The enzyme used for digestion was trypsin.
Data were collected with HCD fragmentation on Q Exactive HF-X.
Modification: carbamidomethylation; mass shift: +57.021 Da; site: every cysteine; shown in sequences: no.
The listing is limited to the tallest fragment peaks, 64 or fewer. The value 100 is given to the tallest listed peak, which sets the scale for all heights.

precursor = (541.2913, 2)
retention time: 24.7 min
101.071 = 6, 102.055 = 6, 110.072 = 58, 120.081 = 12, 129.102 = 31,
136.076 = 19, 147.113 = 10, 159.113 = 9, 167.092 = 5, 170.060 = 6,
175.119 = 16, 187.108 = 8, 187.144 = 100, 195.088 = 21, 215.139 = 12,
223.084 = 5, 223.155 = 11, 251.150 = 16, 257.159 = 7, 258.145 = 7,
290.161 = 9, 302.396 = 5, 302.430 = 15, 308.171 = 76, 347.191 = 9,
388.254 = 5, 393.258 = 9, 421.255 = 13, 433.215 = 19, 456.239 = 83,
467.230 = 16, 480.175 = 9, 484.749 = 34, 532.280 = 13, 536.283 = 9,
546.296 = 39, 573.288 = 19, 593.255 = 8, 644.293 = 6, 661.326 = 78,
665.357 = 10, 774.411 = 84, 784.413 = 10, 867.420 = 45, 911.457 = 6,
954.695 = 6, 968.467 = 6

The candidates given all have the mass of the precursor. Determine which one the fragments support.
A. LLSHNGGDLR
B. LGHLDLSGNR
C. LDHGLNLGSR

Which one? B, LGHLDLSGNR. Counting the matched b and y ions gives 2 for A, 10 for B and 4 for C.

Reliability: confident, 99%
Explained peaks:
ion	m/z
H immonium	110.072
int GH-CO	167.092
y1	175.119
int GH	195.088
int HL-CO	223.155
int HL	251.150
int LSG	258.145
b3-H2O	290.161
b3	308.171
a4	393.258
b4	421.255
y4	433.215
y8^2	456.239
y9^2	484.749
precursor-H2O^2	532.280
b5	536.283
y5	546.296
y6	661.326
y7	774.411